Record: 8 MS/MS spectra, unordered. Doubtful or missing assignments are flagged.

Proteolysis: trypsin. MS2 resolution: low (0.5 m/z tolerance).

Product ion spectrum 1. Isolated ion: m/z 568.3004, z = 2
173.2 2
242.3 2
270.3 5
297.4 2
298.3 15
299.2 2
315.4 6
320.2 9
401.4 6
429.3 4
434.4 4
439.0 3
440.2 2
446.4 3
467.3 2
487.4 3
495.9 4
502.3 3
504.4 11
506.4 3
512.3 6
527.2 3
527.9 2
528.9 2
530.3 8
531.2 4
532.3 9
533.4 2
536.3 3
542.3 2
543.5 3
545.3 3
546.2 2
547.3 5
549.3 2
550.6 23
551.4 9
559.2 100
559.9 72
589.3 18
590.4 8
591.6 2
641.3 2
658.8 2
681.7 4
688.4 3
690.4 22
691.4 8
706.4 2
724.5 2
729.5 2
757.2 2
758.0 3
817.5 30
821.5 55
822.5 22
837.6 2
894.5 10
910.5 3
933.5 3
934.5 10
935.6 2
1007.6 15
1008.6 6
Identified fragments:
- y4, 532.3
- y5 +G, 589.3
- y6 +T, 690.4
- y8 +GF, 894.5
- y9 +L, 1007.6
- y9++, 504.4
- b3 +QLG, 299.2
- b4 +F, 446.4
- b5 +T, 547.3
- b4-NH3, 429.3
- b5-NH3, 530.3
- a9, 933.5
- precursor-H2O++, 559.2
- b5-NH3 iso1, 531.2
- y4 iso1, 533.4
- y5 iso1, 590.4
- y6 iso1, 691.4
- y9 iso1, 1008.6
Call: QLGFTGPM(+15.99)LR
Confidence: 0.80
Neutral mass: 1134.586 Da

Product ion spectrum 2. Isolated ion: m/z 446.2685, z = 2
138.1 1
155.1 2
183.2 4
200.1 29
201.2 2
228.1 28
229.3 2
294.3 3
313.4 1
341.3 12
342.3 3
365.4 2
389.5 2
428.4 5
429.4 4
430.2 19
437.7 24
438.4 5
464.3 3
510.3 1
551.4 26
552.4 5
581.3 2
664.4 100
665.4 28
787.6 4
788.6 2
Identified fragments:
- y2 +FK, 294.3
- y4 +KE, 551.4
- y5 +I, 664.4
- y6++ +L, 389.5
- b2 +NL, 228.1
- b3 +I, 341.3
- a2, 200.1
- y4 iso1, 552.4
- y5 iso1, 665.4
Call: NLIKEFK
Confidence: 0.50
Competing matches: IGGISGIFK (0.10); NLSILGFK (0.05)
Neutral mass: 890.522 Da

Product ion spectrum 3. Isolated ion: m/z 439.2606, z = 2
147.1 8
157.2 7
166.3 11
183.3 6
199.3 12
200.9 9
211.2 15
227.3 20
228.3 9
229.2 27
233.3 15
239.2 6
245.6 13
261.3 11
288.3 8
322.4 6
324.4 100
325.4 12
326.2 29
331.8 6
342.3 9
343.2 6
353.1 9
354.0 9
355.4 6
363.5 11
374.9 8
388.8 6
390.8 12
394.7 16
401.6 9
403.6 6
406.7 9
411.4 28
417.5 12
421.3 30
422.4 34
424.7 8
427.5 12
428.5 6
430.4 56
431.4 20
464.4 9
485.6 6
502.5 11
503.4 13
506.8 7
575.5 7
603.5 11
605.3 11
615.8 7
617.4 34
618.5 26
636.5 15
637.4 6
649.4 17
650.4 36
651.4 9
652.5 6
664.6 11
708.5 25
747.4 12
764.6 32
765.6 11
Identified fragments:
- y1 +K, 147.1
- y5, 617.4
- b2 +FL, 261.3
- a2, 233.3
- y4 or b4, 503.4
- precursor-H2O++, 430.4
Call: FLNKDIK
Confidence: 0.35
Neutral mass: 876.507 Da

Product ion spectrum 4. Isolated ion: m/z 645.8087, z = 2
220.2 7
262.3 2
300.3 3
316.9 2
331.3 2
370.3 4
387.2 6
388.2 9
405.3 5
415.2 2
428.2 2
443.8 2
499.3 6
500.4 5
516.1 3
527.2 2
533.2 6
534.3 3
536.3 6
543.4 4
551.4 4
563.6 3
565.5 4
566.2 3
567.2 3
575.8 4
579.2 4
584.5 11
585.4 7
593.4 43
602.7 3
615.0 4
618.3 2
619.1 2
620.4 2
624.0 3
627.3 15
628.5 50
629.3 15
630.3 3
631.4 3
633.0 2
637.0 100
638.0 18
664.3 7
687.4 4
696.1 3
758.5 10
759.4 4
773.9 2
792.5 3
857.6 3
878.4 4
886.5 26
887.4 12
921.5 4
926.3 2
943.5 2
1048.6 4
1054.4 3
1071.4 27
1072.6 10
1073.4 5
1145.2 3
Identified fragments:
- y3 +LVR, 387.2
- y7, 758.5
- y8 +E, 887.4
- b5, 533.2
- b5-NH3, 516.1
- precursor-H2O++, 637.0
- y7 iso1, 759.4
Call: AGQM(+15.99)EEANGLVR
Confidence: 0.35
Neutral mass: 1289.603 Da

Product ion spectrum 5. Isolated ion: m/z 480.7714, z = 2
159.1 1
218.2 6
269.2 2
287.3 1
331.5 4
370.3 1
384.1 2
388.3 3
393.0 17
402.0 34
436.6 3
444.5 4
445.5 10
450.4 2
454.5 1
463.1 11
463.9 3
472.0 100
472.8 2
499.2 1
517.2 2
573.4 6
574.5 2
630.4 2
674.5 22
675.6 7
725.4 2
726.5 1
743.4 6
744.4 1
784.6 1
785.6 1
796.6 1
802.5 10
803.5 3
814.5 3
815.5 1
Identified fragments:
- y2 +AK, 218.2
- y3 +I, 331.5
- y6 +VDE, 674.5
- y8++ +KS, 445.5
- b6, 630.4
- b8 +IA, 814.5
- b7-H2O, 725.4
- precursor-H2O++, 472.0
- y6 iso1, 675.6
- b7-H2O iso1, 726.5
- b8 iso1, 815.5
Call: AKSVDEIAK
Confidence: 0.70
Competing matches: ASKVDEIAK (0.05)
Neutral mass: 959.528 Da

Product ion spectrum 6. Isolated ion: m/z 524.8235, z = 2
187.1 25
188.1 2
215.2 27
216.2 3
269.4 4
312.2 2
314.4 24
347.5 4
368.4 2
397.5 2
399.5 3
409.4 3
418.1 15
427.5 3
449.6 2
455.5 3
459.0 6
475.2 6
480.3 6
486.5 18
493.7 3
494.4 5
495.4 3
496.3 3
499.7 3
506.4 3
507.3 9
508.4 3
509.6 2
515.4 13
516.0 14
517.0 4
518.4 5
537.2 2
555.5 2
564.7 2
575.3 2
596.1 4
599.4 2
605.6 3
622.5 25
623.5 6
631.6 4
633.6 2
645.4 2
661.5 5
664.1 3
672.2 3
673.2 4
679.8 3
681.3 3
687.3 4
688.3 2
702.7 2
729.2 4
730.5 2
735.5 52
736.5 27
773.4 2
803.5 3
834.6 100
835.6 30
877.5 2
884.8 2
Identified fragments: none
Call: no reliable match
Neutral mass: 1047.632 Da

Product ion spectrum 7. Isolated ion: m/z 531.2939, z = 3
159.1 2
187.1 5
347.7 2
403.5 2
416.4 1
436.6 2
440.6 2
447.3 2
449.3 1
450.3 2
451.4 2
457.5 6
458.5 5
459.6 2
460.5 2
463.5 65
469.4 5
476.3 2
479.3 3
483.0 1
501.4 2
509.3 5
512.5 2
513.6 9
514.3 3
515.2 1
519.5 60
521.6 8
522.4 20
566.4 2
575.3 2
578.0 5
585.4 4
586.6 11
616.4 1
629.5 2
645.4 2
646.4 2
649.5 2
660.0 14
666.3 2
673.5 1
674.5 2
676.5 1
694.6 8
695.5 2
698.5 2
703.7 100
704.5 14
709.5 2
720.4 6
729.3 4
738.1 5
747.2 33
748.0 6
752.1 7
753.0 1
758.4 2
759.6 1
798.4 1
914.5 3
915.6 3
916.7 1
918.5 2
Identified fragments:
- y4, 501.4
- y9++, 522.4
- y10++ +Q, 586.6
- y11++ +F, 660.0
- y12++ +S, 703.7
- y13++ +S, 747.2
- b2 +VS, 187.1
- y9-H2O++, 513.6
- y12-H2O++, 694.6
- y12-H2O+++, 463.5
Call: VSSFQKPTTDLLQK
Confidence: 0.90
Formula: C71H118N18O23
Precursor mass error: -1.2 ppm
Neutral mass: 1590.860 Da
Residues the ladder does not order: K6-D10, L11-K14

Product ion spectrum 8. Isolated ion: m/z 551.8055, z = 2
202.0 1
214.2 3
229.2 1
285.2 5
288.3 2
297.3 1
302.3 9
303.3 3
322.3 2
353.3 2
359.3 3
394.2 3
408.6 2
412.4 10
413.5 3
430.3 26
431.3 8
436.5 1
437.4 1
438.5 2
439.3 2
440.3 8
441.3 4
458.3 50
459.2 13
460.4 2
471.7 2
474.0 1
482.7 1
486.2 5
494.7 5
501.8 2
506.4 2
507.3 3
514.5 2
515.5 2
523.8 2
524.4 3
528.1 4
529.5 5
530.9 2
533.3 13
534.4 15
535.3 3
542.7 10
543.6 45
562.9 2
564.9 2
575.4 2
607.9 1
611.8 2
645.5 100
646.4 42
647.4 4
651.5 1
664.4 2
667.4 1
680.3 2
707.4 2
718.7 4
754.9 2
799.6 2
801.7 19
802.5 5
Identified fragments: none
Call: none found
Neutral mass: 1101.596 Da